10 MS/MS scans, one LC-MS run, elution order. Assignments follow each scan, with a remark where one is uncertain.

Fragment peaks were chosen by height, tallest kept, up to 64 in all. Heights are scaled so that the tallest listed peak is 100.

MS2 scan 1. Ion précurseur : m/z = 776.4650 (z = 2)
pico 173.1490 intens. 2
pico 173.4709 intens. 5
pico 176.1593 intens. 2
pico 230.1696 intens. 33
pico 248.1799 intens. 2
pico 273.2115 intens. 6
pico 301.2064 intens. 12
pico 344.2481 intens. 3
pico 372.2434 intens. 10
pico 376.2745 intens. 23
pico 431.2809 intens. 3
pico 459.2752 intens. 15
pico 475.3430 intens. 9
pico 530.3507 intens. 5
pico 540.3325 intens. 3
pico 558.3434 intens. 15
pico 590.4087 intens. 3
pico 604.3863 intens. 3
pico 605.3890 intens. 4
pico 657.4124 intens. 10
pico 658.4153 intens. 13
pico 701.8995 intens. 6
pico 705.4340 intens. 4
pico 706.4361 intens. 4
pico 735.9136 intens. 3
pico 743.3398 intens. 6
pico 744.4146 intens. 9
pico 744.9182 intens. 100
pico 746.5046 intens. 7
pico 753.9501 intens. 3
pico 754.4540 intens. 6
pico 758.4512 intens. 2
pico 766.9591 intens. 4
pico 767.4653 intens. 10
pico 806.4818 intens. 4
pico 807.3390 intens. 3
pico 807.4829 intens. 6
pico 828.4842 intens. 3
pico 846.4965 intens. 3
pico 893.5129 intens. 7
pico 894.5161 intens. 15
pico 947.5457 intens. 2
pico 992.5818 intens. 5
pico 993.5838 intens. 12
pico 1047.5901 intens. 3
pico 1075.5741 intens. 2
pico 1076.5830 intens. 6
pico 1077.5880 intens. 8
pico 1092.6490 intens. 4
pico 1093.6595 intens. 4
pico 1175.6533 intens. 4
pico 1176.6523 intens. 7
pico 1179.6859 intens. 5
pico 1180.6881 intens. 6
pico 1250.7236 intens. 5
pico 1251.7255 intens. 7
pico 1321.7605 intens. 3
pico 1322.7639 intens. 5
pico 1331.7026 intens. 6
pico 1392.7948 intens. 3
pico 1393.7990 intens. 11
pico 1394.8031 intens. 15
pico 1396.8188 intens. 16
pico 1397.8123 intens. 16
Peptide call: [TMT6plex]-AASVVSTTEVK[TMT6plex] with an M+2 precursor, 0.99
Calculated mass: 1548.9129 Da
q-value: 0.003
Taxon: Chaetomium thermophilum
Peak identities: 376.2745: y1, 475.3430: y2, 604.3863: y3, 705.4340: y4, 806.4818: y5, 893.5129: y6, 992.5818: y7, 301.2064: b1, 372.2434: b2, 459.2752: b3, 558.3434: b4, 657.4124: b5, 1075.5741: b9, 540.3325: b4-H2O, 273.2115: a1, 344.2481: a2, 431.2809: a3, 530.3507: a4, 1047.5901: a9, 230.1696: whole tag, 605.3890: y3 isotope, 658.4153: b5 isotope, 706.4361: y4 isotope, 807.4829: y5 isotope, 894.5161: y6 isotope, 993.5838: y7 isotope, 1076.5830: b9 isotope, 1077.5880: b9 2nd isotope

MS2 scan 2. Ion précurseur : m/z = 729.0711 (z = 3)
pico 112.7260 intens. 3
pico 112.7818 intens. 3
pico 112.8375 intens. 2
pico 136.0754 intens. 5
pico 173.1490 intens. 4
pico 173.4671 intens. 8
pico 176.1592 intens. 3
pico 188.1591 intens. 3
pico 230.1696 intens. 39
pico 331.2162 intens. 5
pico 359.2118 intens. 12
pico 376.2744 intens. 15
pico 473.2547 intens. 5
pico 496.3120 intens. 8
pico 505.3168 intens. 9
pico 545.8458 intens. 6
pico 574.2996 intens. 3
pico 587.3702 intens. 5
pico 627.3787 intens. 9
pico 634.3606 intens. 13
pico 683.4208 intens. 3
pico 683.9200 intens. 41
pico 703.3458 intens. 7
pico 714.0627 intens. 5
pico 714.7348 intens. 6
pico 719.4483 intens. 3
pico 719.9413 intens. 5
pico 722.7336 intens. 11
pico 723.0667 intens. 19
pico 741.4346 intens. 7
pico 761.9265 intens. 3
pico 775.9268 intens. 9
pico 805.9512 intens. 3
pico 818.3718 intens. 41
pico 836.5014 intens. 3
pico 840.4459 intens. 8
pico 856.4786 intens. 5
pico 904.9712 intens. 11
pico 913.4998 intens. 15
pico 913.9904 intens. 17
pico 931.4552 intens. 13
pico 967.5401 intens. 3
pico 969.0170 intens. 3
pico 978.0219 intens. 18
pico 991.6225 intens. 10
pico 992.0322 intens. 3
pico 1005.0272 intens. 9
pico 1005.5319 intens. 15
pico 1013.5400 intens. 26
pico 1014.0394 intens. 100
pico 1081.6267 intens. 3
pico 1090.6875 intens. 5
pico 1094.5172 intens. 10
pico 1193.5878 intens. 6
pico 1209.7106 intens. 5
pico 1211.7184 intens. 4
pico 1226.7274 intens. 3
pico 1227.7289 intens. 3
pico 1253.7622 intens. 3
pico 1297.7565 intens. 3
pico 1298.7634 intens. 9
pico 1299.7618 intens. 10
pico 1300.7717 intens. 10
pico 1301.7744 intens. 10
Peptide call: [TMT6plex]-ENTEDLYVK[TMT6plex]EEK[TMT6plex] with an M+1 precursor, 0.99
Calculated mass: 2183.1930 Da
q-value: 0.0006
Taxon: Chaetomium thermophilum
Peak identities: 376.2744: y1, 505.3168: y2, 634.3606: y3, 991.6225: y4, 496.3120: y4++, 1090.6875: y5, 545.8458: y5++, 627.3787: y6++, 683.9200: y7++, 741.4346: y8++, 805.9512: y9++, 856.4786: y10++, 913.4998: y11++, 359.2118: b1, 473.2547: b2, 574.2996: b3, 703.3458: b4, 818.3718: b5, 931.4552: b6, 1094.5172: b7, 1193.5878: b8, 775.9268: b9++, 840.4459: b10++, 904.9712: b11++, 331.2162: a1, 722.7336: p-H2O+++, 723.0667: p-NH3+++, 136.0754: Y immonium, 230.1696: whole tag

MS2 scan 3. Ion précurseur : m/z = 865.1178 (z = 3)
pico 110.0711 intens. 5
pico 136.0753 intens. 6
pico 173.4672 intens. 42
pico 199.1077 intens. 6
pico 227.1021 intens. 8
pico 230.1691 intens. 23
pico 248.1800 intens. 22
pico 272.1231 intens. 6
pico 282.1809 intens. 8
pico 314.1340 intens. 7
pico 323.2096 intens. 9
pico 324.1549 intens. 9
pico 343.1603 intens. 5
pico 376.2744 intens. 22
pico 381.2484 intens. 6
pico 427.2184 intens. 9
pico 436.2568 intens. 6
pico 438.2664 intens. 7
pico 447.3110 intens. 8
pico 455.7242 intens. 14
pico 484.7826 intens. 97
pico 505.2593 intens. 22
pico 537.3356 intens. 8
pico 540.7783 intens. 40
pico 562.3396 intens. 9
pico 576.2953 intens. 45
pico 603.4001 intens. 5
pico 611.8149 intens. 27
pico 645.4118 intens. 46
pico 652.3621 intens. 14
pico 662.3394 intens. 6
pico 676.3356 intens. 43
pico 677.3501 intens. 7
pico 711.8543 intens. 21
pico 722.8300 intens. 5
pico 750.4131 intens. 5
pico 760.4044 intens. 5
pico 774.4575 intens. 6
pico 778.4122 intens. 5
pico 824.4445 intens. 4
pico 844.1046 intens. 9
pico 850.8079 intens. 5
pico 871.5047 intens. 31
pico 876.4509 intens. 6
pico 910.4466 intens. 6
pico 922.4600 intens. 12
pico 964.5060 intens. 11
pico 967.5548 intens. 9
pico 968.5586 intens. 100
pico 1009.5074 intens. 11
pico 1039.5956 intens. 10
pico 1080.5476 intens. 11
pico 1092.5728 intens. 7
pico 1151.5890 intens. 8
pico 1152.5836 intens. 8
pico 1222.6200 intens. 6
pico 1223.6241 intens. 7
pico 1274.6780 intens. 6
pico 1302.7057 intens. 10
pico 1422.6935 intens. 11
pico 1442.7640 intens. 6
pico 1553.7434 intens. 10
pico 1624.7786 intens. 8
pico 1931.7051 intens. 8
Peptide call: [TMT6plex]-AHVN[Deamidated]EEVAAAEAMAPPEPTAK[TMT6plex] with an M+1 precursor, 0.90
Calculated mass: 2591.3307 Da
Taxon: Chaetomium thermophilum
Peak identities: 376.2744: y1, 447.3110: y2, 645.4118: y4, 323.2096: y4++, 774.4575: y5, 871.5047: y6, 436.2568: y6++, 968.5586: y7, 484.7826: y7++, 1039.5956: y8, 438.2664: b2, 537.3356: b3, 652.3621: b4, 910.4466: b6, 455.7242: b6++, 1009.5074: b7, 505.2593: b7++, 1080.5476: b8, 540.7783: b8++, 1151.5890: b9, 576.2953: b9++, 1222.6200: b10, 611.8149: b10++, 676.3356: b11++, 1422.6935: b12, 711.8543: b12++, 1553.7434: b13, 1624.7786: b14, 677.3501: y11-NH3++, 199.1077: int(PT), 227.1021: int(PE), 272.1231: int(AAE), 324.1549: int(PPE), 343.1603: int(AAAE), 110.0711: H immonium, 230.1691: whole tag, 1152.5836: b9 isotope, 1223.6241: b10 isotope

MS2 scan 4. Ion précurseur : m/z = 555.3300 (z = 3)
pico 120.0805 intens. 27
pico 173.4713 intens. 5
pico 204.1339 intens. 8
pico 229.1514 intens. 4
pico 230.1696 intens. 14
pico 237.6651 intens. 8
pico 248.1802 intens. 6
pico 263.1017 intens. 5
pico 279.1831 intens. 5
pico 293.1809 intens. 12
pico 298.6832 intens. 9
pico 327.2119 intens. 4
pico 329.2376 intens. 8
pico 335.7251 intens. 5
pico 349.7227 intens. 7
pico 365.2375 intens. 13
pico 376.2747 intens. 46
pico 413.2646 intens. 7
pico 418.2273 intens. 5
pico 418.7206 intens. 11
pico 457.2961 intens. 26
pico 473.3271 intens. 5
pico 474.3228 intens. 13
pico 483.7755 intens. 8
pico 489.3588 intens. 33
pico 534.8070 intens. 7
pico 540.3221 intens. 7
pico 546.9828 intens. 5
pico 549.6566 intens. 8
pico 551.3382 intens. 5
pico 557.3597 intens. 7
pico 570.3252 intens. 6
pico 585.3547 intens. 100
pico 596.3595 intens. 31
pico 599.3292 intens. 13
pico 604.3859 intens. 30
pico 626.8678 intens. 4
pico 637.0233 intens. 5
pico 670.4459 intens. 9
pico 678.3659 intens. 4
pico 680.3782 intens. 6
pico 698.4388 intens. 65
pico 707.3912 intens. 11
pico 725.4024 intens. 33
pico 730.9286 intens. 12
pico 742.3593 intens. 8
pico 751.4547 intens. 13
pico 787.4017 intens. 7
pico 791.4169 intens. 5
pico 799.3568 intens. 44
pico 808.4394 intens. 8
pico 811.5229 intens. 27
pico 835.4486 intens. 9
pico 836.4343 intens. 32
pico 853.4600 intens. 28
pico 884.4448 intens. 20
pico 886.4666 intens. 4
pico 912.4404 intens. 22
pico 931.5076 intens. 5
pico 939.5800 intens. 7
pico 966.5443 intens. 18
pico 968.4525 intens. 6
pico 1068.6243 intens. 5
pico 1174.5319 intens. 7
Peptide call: unknown

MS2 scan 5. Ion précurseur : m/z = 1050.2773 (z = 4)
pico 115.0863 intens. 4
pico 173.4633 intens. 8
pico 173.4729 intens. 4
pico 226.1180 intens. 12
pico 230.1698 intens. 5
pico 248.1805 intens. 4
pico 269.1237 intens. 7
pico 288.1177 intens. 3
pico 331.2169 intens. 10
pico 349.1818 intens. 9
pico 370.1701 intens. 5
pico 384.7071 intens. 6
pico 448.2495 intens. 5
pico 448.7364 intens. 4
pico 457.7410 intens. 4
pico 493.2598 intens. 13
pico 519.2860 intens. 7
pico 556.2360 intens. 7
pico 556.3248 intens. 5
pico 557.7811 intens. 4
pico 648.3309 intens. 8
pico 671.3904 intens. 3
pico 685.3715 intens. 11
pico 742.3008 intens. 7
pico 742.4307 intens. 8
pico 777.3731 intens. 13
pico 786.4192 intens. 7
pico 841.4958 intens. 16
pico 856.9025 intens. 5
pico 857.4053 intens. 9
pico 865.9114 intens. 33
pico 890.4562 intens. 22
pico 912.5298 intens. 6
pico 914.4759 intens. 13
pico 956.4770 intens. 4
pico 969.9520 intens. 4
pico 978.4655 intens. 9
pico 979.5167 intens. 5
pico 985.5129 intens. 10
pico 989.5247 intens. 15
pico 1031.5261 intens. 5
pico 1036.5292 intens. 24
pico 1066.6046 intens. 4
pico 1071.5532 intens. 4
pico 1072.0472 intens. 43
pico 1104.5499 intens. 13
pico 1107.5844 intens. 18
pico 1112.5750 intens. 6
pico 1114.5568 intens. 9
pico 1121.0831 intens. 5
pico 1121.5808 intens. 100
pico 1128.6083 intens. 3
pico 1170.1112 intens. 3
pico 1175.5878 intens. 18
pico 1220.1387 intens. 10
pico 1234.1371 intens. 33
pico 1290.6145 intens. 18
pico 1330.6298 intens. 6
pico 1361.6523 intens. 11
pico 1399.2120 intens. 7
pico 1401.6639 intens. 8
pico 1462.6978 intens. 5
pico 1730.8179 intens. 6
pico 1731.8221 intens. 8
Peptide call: [TMT6plex]-TPQETQAESEAPTK[TMT6plex]DAVPQPGNTADADVLEEAVSSR with an M+1 precursor, 0.99
Calculated mass: 4196.0763 Da
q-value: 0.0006
Taxon: Chaetomium thermophilum
Peak identities: 349.1818: y3, 448.2495: y4, 519.2860: y5, 648.3309: y6, 777.3731: y7, 890.4562: y8, 989.5247: y9, 1104.5499: y10, 1175.5878: y11, 1290.6145: y12, 1361.6523: y13, 1462.6978: y14, 1730.8179: y17, 865.9114: y17++, 978.4655: y19++, 331.2169: b1, 556.3248: b3, 685.3715: b4, 786.4192: b5, 914.4759: b6, 985.5129: b7, 1114.5568: b8, 1330.6298: b10, 1401.6639: b11, 1036.5292: b15++, 1072.0472: b16++, 1121.5808: b17++, 1170.1112: b18++, 1234.1371: b19++, 856.9025: y17-H2O++, 857.4053: y17-NH3++, 969.9520: y19-NH3++, 1112.5750: b17-H2O++, 226.1180: int(PQ), 269.1237: int(PGN), 288.1177: int(AES), 370.1701: int(PGNT), 556.2360: int(PGNTAD), 671.3904: int(PTK[TMT6plex]D), 742.4307: int(PTK[TMT6plex]DA), 841.4958: int(PTK[TMT6plex]DAV), 230.1698: whole tag, 1731.8221: y17 isotope

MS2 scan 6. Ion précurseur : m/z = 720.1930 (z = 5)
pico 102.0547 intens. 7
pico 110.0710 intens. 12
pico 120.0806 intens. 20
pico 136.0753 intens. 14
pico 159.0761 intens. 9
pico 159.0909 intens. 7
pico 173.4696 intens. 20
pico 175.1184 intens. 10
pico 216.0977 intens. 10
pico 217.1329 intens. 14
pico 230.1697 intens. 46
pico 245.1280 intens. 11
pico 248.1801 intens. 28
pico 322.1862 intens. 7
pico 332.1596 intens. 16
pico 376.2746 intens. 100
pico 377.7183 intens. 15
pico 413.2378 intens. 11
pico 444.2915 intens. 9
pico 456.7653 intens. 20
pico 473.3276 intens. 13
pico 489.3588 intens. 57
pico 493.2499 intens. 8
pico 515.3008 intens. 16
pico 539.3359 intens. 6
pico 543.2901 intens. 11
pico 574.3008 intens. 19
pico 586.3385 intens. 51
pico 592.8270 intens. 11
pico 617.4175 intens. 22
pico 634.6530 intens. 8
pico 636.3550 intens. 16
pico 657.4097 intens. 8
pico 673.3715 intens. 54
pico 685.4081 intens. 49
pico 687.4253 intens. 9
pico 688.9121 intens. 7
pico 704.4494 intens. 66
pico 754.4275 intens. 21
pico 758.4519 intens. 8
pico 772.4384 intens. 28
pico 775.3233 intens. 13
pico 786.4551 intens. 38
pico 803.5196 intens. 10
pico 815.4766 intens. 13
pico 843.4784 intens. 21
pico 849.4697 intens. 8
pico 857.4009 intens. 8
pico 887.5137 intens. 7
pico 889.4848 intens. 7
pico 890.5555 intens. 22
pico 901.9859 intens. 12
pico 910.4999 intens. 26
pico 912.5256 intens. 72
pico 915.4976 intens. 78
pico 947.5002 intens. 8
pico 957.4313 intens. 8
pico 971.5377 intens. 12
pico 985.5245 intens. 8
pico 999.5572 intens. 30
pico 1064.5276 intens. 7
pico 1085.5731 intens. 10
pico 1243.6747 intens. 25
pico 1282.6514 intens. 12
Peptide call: [TMT6plex]-EGVAVSAQNVYDK[TMT6plex]PN[Deamidated]GAFTGEISVSQLK[TMT6plex], 0.90
Calculated mass: 3595.9342 Da
Precursor mass error: -1.6 ppm
Taxon: Chaetomium thermophilum
Peak identities: 376.2746: y1, 489.3588: y2, 617.4175: y3, 704.4494: y4, 803.5196: y5, 890.5555: y6, 889.4848: y15++, 515.3008: b3, 586.3385: b4, 685.4081: b5, 772.4384: b6, 843.4784: b7, 971.5377: b8, 1085.5731: b9, 910.4999: b13++, 687.4253: y4-NH3, 754.4275: b6-H2O, 901.9859: b13-NH3++, 657.4097: a5, 815.4766: a7, 159.0761: int(SA), 216.0977: int(SQ), 636.3550: int(YDK[TMT6plex]), 102.0547: E immonium, 120.0806: F immonium, 136.0753: Y immonium, 230.1697: whole tag

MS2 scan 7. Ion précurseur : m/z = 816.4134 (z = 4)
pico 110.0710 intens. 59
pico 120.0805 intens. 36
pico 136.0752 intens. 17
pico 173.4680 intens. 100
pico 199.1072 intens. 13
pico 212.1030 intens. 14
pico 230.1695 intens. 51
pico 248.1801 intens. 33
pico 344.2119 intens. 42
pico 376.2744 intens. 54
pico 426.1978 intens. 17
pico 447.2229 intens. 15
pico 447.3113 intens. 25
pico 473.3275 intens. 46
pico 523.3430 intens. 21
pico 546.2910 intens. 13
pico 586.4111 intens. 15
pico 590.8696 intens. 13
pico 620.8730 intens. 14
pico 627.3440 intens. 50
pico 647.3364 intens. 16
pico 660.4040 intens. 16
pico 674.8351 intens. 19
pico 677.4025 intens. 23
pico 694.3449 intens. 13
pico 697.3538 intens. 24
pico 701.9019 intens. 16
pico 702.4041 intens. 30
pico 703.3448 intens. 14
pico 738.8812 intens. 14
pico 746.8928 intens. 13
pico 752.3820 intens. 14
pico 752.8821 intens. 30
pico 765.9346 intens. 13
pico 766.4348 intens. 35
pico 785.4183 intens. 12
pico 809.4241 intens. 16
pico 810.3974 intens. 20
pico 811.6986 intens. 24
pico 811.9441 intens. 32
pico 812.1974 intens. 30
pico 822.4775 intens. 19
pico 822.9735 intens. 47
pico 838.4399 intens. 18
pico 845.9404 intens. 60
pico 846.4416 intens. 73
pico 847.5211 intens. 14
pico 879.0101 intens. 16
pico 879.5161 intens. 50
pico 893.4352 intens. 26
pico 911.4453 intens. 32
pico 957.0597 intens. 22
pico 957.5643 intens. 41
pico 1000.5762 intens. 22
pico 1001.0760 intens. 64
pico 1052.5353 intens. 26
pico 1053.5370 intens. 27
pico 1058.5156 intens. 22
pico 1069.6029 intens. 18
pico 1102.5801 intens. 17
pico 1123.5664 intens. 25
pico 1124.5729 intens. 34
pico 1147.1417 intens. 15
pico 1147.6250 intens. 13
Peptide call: [TMT6plex]-NAMTYTFLN[Deamidated]DGIPTVYQGQEQHFK[TMT6plex] with an M+1 precursor, 0.60 or [TMT6plex]-NAMTYTFLNDGIPTVYQGQEQHFK[TMT6plex] with an M+2 precursor, 0.30
Deamidation and a 13C precursor both add about 1 Da.
Taxon: Chaetomium thermophilum
Peak identities for the first candidate: 376.2744: y1, 523.3430: y2, 660.4040: y3, 1102.5801: y7, 697.3538: y9++, 746.8928: y10++, 845.9404: y12++, 344.2119: b1, 546.2910: b3, 647.3364: b4, 810.3974: b5, 911.4453: b6, 1058.5156: b7, 893.4352: b6-H2O, 110.0710: H immonium, 120.0805: F immonium, 136.0752: Y immonium, 230.1695: whole tag, 846.4416: y12++ isotope

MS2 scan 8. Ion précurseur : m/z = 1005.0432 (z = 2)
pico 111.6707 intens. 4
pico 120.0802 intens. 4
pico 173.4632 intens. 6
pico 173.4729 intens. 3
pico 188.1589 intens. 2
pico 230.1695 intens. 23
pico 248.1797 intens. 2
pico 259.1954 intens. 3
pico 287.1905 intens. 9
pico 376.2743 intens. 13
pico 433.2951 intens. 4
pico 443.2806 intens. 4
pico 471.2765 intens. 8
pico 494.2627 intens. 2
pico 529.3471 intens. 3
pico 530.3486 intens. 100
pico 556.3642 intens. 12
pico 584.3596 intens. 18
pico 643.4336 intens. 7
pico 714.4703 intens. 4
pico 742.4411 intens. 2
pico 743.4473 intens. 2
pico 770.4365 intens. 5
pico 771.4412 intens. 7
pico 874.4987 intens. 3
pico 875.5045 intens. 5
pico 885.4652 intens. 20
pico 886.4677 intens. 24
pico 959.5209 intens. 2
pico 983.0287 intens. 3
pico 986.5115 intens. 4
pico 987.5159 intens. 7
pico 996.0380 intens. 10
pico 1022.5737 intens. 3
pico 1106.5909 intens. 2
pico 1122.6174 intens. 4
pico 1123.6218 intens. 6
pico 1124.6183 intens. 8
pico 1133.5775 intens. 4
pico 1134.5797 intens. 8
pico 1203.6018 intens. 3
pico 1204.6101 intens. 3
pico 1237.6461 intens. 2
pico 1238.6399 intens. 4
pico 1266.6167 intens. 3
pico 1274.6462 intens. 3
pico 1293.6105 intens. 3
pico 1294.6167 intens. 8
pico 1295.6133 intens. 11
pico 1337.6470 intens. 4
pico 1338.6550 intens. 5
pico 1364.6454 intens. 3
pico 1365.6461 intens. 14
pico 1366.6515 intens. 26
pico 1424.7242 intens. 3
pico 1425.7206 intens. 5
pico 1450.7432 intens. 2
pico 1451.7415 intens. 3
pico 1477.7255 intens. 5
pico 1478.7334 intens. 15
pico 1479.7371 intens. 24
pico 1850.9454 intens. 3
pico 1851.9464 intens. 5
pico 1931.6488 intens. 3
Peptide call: [TMT6plex]-GPSIWDTFC[Carbamidomethyl]AIPGK[TMT6plex] with an M+2 precursor, 0.99
Calculated mass: 2006.0701 Da
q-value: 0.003
Taxon: Chaetomium thermophilum
Peak identities: 376.2743: y1, 433.2951: y2, 530.3486: y3, 643.4336: y4, 714.4703: y5, 874.4987: y6, 1122.6174: y8, 1237.6461: y9, 287.1905: b1, 471.2765: b3, 584.3596: b4, 770.4365: b5, 885.4652: b6, 986.5115: b7, 1133.5775: b8, 1293.6105: b9, 1364.6454: b10, 1477.7255: b11, 259.1954: a1, 443.2806: a3, 556.3642: a4, 742.4411: a5, 120.0802: F immonium, 230.1695: whole tag, 743.4473: a5 isotope, 771.4412: b5 isotope, 875.5045: y6 isotope, 886.4677: b6 isotope, 987.5159: b7 isotope, 1123.6218: y8 isotope, 1124.6183: y8 2nd isotope, 1134.5797: b8 isotope, 1238.6399: y9 isotope, 1294.6167: b9 isotope, 1295.6133: b9 2nd isotope, 1365.6461: b10 isotope, 1366.6515: b10 2nd isotope, 1478.7334: b11 isotope, 1479.7371: b11 2nd isotope

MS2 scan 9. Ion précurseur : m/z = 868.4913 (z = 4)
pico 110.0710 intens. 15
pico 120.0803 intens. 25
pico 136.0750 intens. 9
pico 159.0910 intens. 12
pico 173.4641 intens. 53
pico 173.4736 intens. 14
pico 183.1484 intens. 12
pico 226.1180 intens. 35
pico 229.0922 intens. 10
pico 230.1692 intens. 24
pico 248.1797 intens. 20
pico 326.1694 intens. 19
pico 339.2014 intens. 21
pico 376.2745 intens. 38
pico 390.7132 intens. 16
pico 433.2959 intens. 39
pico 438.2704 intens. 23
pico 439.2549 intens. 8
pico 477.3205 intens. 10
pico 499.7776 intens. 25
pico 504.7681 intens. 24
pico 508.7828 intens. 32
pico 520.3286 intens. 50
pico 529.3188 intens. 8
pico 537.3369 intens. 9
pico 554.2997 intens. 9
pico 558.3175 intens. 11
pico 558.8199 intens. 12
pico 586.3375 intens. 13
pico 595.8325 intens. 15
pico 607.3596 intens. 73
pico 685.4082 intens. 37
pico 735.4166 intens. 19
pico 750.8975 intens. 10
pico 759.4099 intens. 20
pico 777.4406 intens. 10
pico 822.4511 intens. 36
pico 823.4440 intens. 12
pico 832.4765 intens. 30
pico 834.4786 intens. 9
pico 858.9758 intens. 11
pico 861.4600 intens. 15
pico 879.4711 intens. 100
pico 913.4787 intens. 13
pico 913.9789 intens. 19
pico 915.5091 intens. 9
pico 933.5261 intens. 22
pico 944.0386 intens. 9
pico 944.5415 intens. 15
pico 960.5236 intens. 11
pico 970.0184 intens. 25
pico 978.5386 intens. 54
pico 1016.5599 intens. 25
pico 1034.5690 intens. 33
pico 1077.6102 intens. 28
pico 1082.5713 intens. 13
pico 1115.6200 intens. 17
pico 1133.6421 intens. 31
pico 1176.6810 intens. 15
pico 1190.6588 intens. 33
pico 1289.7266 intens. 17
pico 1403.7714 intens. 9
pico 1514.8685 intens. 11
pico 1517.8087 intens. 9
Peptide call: [TMT6plex]-LQDVFTTVGVNNPIDLPQIVVVGSQSSGK[TMT6plex] with an M+1 precursor, 0.99
Calculated mass: 3468.9234 Da
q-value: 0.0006
Taxon: Chaetomium thermophilum
Peak identities: 376.2745: y1, 433.2959: y2, 520.3286: y3, 607.3596: y4, 735.4166: y5, 822.4511: y6, 879.4711: y7, 978.5386: y8, 1077.6102: y9, 1176.6810: y10, 1514.8685: y13, 586.3375: b3, 685.4082: b4, 832.4765: b5, 933.5261: b6, 1034.5690: b7, 1133.6421: b8, 1190.6588: b9, 1289.7266: b10, 1403.7714: b11, 1517.8087: b12, 861.4600: y7-H2O, 960.5236: y8-H2O, 915.5091: b6-H2O, 1016.5599: b7-H2O, 1115.6200: b8-H2O, 226.1180: int(PQ), 229.0922: int(NN), 326.1694: int(PID), 339.2014: int(LPQ), 438.2704: int(PQIV), 439.2549: int(PIDL), 537.3369: int(PQIVV), 120.0803: F immonium, 230.1692: whole tag

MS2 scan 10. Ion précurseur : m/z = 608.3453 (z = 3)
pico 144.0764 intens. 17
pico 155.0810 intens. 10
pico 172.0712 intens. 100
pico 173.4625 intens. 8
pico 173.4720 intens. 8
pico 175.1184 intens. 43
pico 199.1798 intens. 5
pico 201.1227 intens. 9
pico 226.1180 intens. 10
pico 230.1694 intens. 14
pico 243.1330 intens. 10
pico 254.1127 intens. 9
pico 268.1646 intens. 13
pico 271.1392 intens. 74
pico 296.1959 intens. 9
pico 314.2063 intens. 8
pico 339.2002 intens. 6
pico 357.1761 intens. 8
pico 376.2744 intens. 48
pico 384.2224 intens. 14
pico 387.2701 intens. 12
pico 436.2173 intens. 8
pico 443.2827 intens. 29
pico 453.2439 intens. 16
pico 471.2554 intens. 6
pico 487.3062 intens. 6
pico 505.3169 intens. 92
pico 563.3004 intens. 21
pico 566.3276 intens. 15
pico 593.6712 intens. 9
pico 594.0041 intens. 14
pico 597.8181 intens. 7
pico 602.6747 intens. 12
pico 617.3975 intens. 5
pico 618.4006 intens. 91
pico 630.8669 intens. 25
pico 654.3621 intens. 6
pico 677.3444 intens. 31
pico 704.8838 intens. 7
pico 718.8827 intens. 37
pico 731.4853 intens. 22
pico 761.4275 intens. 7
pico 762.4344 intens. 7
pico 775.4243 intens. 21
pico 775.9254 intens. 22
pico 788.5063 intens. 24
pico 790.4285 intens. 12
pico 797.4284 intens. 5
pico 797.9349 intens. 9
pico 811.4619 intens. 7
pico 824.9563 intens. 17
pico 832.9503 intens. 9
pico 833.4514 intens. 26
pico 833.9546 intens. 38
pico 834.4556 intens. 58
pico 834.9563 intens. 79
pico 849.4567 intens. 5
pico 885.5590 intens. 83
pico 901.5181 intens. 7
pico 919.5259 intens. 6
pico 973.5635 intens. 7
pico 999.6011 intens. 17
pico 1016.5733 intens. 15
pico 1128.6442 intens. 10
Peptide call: [TMT6plex]-GFENLPATLLELVR + a sodium ion in place of a proton (+21.982 Da) (site open), 0.40
Peak identities: 175.1184: y1, 387.2701: y3, 630.8669: y11++, 563.3004: b3, 677.3444: b4, 790.4285: b5, 919.5259: y8-NH3, 1016.5733: y9-NH3, 762.4344: a5, 602.6747: p-NH3+++, 230.1694: whole tag

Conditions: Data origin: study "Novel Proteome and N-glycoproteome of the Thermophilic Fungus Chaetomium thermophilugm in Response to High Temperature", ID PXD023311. The material is from Thermochaetoides thermophila. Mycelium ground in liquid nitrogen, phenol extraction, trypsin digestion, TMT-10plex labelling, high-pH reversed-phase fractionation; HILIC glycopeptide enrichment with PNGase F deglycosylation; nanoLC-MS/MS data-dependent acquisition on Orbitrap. The sample: strain: CGMCC 3.17990; material: mycelium; medium: CCM medium; time: 3 days growth; temperature: 30, 50 and 55 °C mixed in one TMT set; fraction: 3. Proteolytic enzyme: trypsin. Spectra were acquired by HCD fragmentation; the instrument was Q Exactive Plus.